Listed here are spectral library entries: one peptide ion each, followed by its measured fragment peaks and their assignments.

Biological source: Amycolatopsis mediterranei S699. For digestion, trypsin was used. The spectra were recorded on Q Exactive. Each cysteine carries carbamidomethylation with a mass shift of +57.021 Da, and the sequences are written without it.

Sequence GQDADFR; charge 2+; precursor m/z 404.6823
```
70.066; 164
72.081; 211
74.060; 31
75.056; 511
84.045; 107 Imm-Q-NH3
84.081; 255
86.097; 90
101.071; 25 Imm-Q
102.055; 15
110.071; 64
112.087; 26 Imm-R-NH3
115.086; 29
120.081; 97 Imm-F
129.066; 185
129.102; 369
130.086; 34
136.075; 70
141.065; 122
143.118; 16
147.112; 52
152.034; 94
154.086; 15
158.092; 61 a2
159.076; 47 int. DA-CO
169.060; 304 b2-NH3
171.149; 32
175.119; 210 y1
186.087; 284 b2
187.072; 47 int. DA
193.096; 48
194.092; 29
197.165; 52
199.071; 16
208.663; 34
212.102; 25
226.118; 70
227.065; 32
244.128; 36
244.165; 28
254.628; 15 y4²⁺
267.060; 28
284.089; 64 b3-NH3
301.114; 39 b3
302.097; 34 int. DAD
303.174; 79
305.159; 63 y2-NH3
311.687; 62
322.186; 999 y2
347.203; 99
367.166; 41 y6-H2O²⁺
368.697; 40
369.200; 59
378.650; 45
387.242; 68
387.653; 52
395.711; 14
437.213; 142 y3
476.254; 22
494.271; 283
508.250; 186 y4
590.284; 14
622.365; 70
623.276; 463 y5
734.305; 31 y6-NH3
```
P(correct): 99%

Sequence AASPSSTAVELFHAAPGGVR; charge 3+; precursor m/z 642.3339
```
136.075; 77
143.081; 569 b2
157.097; 487 int. GV
157.133; 52
159.076; 124 int. AS
167.081; 50 int. SP-H2O
171.112; 45 int. AV
175.118; 188 y1
178.052; 70
185.092; 611 int. SP
185.127; 48
210.024; 56
215.138; 61
229.116; 46 int. VE
230.114; 346 b3
254.113; 200 int. SPS-H2O
272.123; 196 int. SPS
300.155; 51 int. AVE
337.151; 52
373.171; 70 int. PSST
382.709; 239 y8²⁺
426.196; 59
444.203; 60
456.247; 107 y9²⁺
468.264; 45 y5-NH3
485.282; 754 y5
512.783; 66 y10²⁺
535.268; 48
553.954; 50
556.320; 579 y6
560.301; 48
565.964; 522 y17³⁺
568.298; 53 y11-H2O²⁺
569.776; 53
577.303; 141 y11²⁺
582.972; 48
588.967; 245
594.973; 77 y18³⁺
604.327; 60
605.322; 69
626.840; 291 y12²⁺
627.353; 999 y7
662.362; 381 y13²⁺
712.881; 252 y14²⁺
713.392; 309
741.354; 50
747.393; 56 y8-NH3
749.390; 54
756.405; 599 y15²⁺
764.413; 772 y8
781.900; 69
785.404; 56
790.903; 74 y16-H2O²⁺
799.917; 749 y16²⁺
805.407; 44
848.440; 431 y17²⁺
891.956; 52 y18²⁺
892.451; 129
911.488; 404 y9
972.467; 44
1024.568; 253 y10
1025.548; 161
1153.606; 452 y11
1252.670; 157 y12
```
P(correct): 99%

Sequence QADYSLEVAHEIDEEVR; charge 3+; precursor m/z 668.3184
```
143.118; 122
147.112; 105
154.097; 100
155.081; 478
167.091; 78
169.133; 93
172.108; 293 a2
173.128; 124 int. SL-CO
175.119; 367 y1
182.093; 104 b2-H2O
183.076; 241 b2-NH3
183.112; 76 int. SL-H2O
200.103; 153 b2
200.139; 471
201.123; 135 int. SL
228.135; 122
242.115; 104
243.134; 142 int. LE
250.127; 101
251.103; 361 int. YS
274.117; 122
274.187; 572 y2
277.118; 106
279.097; 81 int. DY
297.119; 103 b3-H2O
298.102; 114 b3-NH3
320.125; 105
330.165; 108 int. SLE
513.744; 391 y8²⁺
521.281; 126
522.291; 92
530.189; 105
532.272; 385 y4
548.206; 120
548.751; 124 b10-H2O²⁺
549.262; 140 y9²⁺
549.638; 84
598.797; 142 y10²⁺
613.273; 260 b11-H2O²⁺
618.340; 89
636.319; 137
647.298; 323 y5
654.308; 272 y11-H2O²⁺
662.309; 672 parent-H2O³⁺
688.355; 91
694.317; 116
719.858; 461 y12²⁺
760.383; 621 y6
763.380; 733 y13²⁺
767.871; 98
783.472; 145
789.339; 321 b7-H2O
844.492; 98
844.908; 135 y14²⁺
851.398; 151
888.011; 435
889.419; 999 y7
902.420; 255 y15²⁺
959.442; 160 b9-H2O
1026.486; 718 y8
1058.620; 106
1059.611; 153
1097.523; 697 y9
1196.572; 150
```
P(correct): 99%

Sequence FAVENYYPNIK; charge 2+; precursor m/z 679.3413
```
101.071; 97
120.081; 627 Imm-F
129.102; 77 y1-H2O
136.075; 285 Imm-Y
147.113; 122 y1
169.098; 62
175.119; 68
178.052; 511
185.164; 77
191.117; 549 a2
201.123; 131 int. VE-CO
206.094; 68
210.024; 273
213.159; 91
219.112; 970 b2
229.118; 265 int. VE
244.092; 78 int. EN
318.180; 94 b3
325.186; 66 int. PNI
343.160; 74 int. VEN
454.262; 71 y4-NH3
471.290; 999 y4
486.218; 80
634.352; 366 y5
645.365; 455
758.453; 412
772.347; 71
797.416; 262 y6
871.526; 264
911.463; 449 y7
1000.571; 101
1022.487; 98 y8-H2O
1040.515; 394
1139.559; 237 y9
```
P(correct): 99%

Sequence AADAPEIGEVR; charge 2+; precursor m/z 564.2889
```
84.045; 16 Imm-E-H2O
84.081; 79
86.097; 173 Imm-L/I
101.071; 16
102.055; 14 Imm-E
110.071; 76
115.087; 280 a2
120.081; 21
129.102; 180
130.086; 35
136.075; 21
141.102; 36 int. AP-CO
143.081; 306 b2
143.118; 32
147.113; 36
159.077; 42 int. AD-CO
169.097; 68 int. AP
173.128; 22
175.119; 144 y1
178.053; 187
180.049; 37
185.165; 17
186.123; 62
187.071; 68 int. AD
199.108; 60 int. PE-CO
201.123; 19
227.102; 122 int. PE
242.186; 45
257.160; 16 y2-NH3
258.108; 760 b3
270.143; 13
273.156; 14
274.187; 115 y2
286.104; 34
301.153; 85 a4
302.153; 43
329.146; 82 b4
340.188; 22 int. PEI
362.164; 13
372.222; 13
400.218; 153 y7²⁺
400.721; 342
403.231; 14 y3
436.238; 37
460.252; 130 y4
486.269; 15
516.317; 13
557.306; 76
573.334; 142 y5
574.336; 170
629.394; 17
645.354; 17
702.379; 69 y6
703.378; 127
758.441; 98
764.412; 16
799.430; 363 y7
800.433; 999
857.503; 45
870.466; 32 y8
871.474; 125
872.466; 41
985.495; 16 y9
986.501; 219
```
P(correct): 99%

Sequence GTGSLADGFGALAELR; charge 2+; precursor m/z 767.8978
```
120.080; 60 Imm-F
129.103; 62
136.077; 52
159.077; 79 b2
169.133; 83
175.119; 242 y1
198.088; 50 b3-H2O
240.134; 154
285.120; 95 b4-H2O
288.202; 367 y2
303.131; 71 b4
344.145; 51
356.157; 53
363.167; 51
370.208; 70
380.193; 96
388.218; 100
398.203; 210 b5-H2O
417.246; 78 y3
451.233; 66
488.282; 160 y4
601.365; 77 y5
672.410; 75 y6
729.425; 721 y7
876.491; 179 y8
933.512; 804 y9
1048.547; 859 y10
1101.542; 62
1119.575; 999 y11
1232.649; 194 y12
```
P(correct): 99%